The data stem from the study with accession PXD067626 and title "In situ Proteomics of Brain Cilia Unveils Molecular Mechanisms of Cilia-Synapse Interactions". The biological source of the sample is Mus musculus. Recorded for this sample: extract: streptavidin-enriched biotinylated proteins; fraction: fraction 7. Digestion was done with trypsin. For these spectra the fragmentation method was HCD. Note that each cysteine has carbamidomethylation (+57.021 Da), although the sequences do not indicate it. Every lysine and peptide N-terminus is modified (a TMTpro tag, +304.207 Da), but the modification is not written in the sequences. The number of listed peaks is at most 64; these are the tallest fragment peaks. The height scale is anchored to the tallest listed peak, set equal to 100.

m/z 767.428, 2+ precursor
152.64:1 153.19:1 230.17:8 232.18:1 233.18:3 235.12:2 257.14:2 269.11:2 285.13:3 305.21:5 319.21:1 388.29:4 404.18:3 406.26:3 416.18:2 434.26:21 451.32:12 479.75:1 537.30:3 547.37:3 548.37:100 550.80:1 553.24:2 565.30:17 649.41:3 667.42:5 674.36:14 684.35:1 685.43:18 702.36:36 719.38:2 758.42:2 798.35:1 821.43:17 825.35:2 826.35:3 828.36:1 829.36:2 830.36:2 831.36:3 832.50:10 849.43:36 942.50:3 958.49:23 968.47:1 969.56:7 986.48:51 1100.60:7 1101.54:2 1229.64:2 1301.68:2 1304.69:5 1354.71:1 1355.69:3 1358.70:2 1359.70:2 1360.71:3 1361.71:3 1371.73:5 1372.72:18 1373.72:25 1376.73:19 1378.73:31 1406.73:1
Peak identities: 451.32: y(1); 548.37: y(2); 685.43: y(3); 832.50: y(4); 969.56: y(5); 1100.60: y(6); 550.80: y(6)++; 434.26: b(1); 565.30: b(2); 702.36: b(3); 849.43: b(4); 986.48: b(5); 667.42: y(3)-H2O; 684.35: b(3)-H2O; 968.47: b(5)-H2O; 406.26: a(1); 537.30: a(2); 674.36: a(3); 821.43: a(4); 958.49: a(5); 758.42: precursor-H2O++; 235.12: internal HP; 257.14: internal HF-CO; 269.11: internal MH; 285.13: internal HF; 416.18: internal MHF; 553.24: internal MHFH; 305.21: intact tag
Proposed peptide: EMHFHPK
Certainty: 99%
Modified residues: only the fixed ones | Molecular formula: C58[13C]14H110N14[15N]4O16S | Share of listed intensity explained: 70% | Neutral mass: 1532.841 Da | Residues the ladder does not order: none